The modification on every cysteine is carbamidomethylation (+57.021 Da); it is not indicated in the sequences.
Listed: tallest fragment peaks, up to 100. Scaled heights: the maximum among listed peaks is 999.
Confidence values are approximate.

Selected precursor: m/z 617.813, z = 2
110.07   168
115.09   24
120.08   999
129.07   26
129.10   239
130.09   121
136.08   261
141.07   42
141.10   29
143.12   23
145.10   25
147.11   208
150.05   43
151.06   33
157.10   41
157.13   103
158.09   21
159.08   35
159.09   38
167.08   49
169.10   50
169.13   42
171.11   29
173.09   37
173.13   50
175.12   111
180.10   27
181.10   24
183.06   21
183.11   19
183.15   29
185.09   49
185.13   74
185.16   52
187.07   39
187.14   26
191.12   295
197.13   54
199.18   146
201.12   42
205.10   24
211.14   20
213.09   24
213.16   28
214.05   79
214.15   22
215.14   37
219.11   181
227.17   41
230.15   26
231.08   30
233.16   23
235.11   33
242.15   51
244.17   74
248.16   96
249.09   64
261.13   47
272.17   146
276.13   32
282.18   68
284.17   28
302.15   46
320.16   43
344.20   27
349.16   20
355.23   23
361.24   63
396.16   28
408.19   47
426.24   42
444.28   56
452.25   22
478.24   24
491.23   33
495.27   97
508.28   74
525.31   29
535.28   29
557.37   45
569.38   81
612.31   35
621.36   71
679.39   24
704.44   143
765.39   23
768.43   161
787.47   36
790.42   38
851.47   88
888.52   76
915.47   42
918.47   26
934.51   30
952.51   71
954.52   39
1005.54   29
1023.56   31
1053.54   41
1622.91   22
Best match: FATM[Oxidation]FLM[Oxidation]LTK (confidence 0.99)
Modifications: oxidation on M4 and oxidation on M7; Chemical formula: C57H91N11O15S2; Calculated mass: 1233.6138 Da; Share of listed intensity explained: 47%; Bonds covered: 8 of 9; Neutral mass: 1233.611 Da
Fragment assignments: 147.11 -> y1, 248.16 -> y2, 361.24 -> y3, 508.28 -> y4, 621.36 -> y5, 768.43 -> y6, 915.47 -> y7, 219.11 -> b2, 320.16 -> b3, 129.10 -> y1-H2O, 130.09 -> y1-NH3, 230.15 -> y2-H2O, 444.28 -> y4-CH4SO, 557.37 -> y5-CH4SO, 704.44 -> y6-CH4SO, 851.47 -> y7-CH4SO, 952.51 -> y8-CH4SO, 1023.56 -> y9-CH4SO, 535.28 -> y9-H2O 2+, 302.15 -> b3-H2O, 191.12 -> a2, 396.16 -> internal TM[Oxidation]F, 120.08 -> immonium F

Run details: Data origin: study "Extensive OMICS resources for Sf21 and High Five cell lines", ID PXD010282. Organisms in this study: Spodoptera frugiperda and Trichoplusia ni. Sample details: strain: Sf21; material: cells; extract: tryptic peptides, high pH reversed-phase prefractionated; method: MaxQuant Andromeda peak list, HCD FTMS. Proteins were proteolysed with trypsin. Processing: isotope clusters collapsed and converted to charge 1; other peaks left as measured.